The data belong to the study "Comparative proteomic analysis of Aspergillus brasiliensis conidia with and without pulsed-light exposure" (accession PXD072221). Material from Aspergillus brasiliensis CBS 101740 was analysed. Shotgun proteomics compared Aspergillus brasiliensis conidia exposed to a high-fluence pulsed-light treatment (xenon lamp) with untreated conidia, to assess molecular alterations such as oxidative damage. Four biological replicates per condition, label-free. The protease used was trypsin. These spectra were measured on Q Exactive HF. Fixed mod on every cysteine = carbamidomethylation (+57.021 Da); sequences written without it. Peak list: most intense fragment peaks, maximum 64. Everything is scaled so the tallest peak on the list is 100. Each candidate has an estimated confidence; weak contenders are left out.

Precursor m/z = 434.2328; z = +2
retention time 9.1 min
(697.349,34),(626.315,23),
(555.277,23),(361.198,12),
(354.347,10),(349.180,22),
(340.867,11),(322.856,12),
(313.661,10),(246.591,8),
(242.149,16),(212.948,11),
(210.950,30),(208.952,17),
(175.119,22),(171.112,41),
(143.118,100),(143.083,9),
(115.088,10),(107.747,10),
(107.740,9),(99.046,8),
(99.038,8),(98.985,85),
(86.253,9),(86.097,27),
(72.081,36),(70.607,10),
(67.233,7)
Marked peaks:
ion	m/z
y1	175.119
y2	361.198
y4	555.277
y5	626.315
y5++	313.661
y6	697.349
y6++	349.180
b2	171.112
b3	242.149
a2	143.118
AA-CO internal	115.088
AA internal	143.083
immonium V	72.081
Proposed sequence: AVAAGHWR
P(correct): 0.99
Chemical formula: C39H58N14O9
Theoretical neutral mass: 866.4511 Da
Precursor mass error: -0.1 ppm
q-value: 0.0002
Protein: Nephrocystin 3-like N-terminal domain-containing protein (ASPBRDRAFT_211648, A0A1L9U3L0)
Observed mass: 866.451 Da
Order taken from the database: A1-V2, G5-H6